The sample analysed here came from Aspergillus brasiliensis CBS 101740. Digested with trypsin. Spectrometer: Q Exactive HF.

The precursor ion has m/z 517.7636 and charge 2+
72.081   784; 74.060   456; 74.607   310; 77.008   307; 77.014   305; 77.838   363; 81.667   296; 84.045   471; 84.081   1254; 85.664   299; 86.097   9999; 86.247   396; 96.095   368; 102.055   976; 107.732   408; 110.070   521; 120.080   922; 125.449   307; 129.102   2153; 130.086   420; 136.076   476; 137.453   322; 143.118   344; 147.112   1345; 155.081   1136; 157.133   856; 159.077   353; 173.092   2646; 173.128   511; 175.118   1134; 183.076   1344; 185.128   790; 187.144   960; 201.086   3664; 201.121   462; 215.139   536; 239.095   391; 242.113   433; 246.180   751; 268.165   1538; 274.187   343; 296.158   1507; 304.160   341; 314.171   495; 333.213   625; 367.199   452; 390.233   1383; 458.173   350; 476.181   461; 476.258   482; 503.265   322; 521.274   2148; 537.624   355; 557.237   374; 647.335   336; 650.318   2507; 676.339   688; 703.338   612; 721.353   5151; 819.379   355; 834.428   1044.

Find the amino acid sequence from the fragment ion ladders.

The precursor appears at m/z 517.7636 with charge 2+; its neutral mass is 1033.513 Da.

y ladder as read from the C-terminus, with water plus a proton (19.018) as the base:
y1 147.112: +128.094 = K
y2 246.180: +99.068 = V
y3 333.213: +87.033 = S
y4 390.233: +57.020 = G
y5 521.274: +131.041 = M
y6 650.318: +129.044 = E
y7 721.353: +71.035 = A
y8 834.428: +113.075 = L/I
Remaining mass between the last y ion and MH+: 200.09 = a gap that fits A + E (order open)

b ions read from the N-terminal end; the starting point is a proton (1.007):
b2 201.086: +200.079 = a gap that fits A + E (order open)
b3 314.171: +113.085 = L/I

Putting the steps together: {200.079}LAEMGSVK. This is not a full sequence. Read L as L or I.

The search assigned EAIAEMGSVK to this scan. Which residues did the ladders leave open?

EA weighs 200.080, for the gap of 200.079.
Whole peptide: calculated 1033.511 Da, measured 1033.513.

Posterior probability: 0.99
Peak assignments: y(1) 147.112, y(2) 246.180, y(3) 333.213, y(4) 390.233, y(5) 521.274, y(6) 650.318, y(7) 721.353, y(8) 834.428, b(2) 201.086, b(3) 314.171, y(1)-H2O 129.102, y(1)-NH3 130.086, y(5)-H2O 503.265, y(7)-H2O 703.338, b(2)-H2O 183.076, b(3)-H2O 296.158, b(4)-H2O 367.199, a(1) 102.055, a(2) 173.092, internal-AI-CO 157.133, internal-AI 185.128, immonium V 72.081, immonium E-H2O 84.045, immonium K-NH3 84.081, immonium L/I 86.097